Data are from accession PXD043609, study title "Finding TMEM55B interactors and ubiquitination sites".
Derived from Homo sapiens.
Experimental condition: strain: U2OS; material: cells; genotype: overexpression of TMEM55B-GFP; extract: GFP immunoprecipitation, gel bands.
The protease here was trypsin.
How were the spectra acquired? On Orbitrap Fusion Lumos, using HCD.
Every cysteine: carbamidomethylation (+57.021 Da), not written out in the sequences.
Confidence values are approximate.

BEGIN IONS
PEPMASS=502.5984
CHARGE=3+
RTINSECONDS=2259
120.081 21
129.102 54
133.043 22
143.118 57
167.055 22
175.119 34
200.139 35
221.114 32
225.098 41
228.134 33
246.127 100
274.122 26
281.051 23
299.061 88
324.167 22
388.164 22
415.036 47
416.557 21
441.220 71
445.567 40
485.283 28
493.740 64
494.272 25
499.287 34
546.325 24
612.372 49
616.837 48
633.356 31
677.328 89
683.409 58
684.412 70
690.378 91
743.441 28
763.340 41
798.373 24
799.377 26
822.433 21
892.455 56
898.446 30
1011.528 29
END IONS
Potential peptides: {"CLNLISKPCVSSK": "90%"}
Modified residues: only the fixed ones
Chemical formula: C63H112N18O20S2
Intensity explained: 26%
Protein match: Differentially expressed in FDCP 8 homolog (DEF8, Q6ZN54)
Protein positions: 242-254
Organism: Homo sapiens
Neutral mass: 1504.773 Da
Stretches of unproven order: C1-L2, S6-K7, P8-K13
Annotation: [(677.328, "y6"), (892.455, "y8"), (616.837, "y11++"), (274.122, "b2"), (388.164, "b3"), (129.102, "y1-H2O"), (494.272, "y9-H2O++"), (133.043, "a1"), (246.127, "a2")]